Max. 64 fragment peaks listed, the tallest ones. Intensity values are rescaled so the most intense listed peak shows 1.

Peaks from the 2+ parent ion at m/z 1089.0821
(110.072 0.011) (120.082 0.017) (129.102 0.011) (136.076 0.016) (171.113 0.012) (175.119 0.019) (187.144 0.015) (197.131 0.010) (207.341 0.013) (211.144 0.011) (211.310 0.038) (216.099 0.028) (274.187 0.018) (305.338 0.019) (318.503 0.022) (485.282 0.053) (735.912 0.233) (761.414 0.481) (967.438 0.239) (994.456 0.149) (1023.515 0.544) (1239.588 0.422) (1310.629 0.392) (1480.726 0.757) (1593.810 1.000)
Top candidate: GIVSQVIGLATDFDGTVTEVR (almost certain)
Molecular formula: C95H157N25O33
Theoretical neutral mass: 2176.1376 Da
Matched intensity: 83%
Observed mass: 2176.150 Da
Order not shown by the fragments: G1-I2, V3-Q5, G8-L9, T11-D12, F13-D14, G15-E19
Ions assigned:
ion	m/z
immonium F	120.082
b2+	171.113
y1+	175.119
int. SQ	216.099
y2+	274.187
b5+	485.282
y7+	761.414
y9+	1023.515
y11+	1239.588
y12+	1310.629
y14+	1480.726
y15+	1593.810

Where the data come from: Species in the dataset: Homo sapiens and Toxoplasma gondii RH. Digestion protease: trypsin. The mass spectrometer used for acquisition was Q Exactive HF.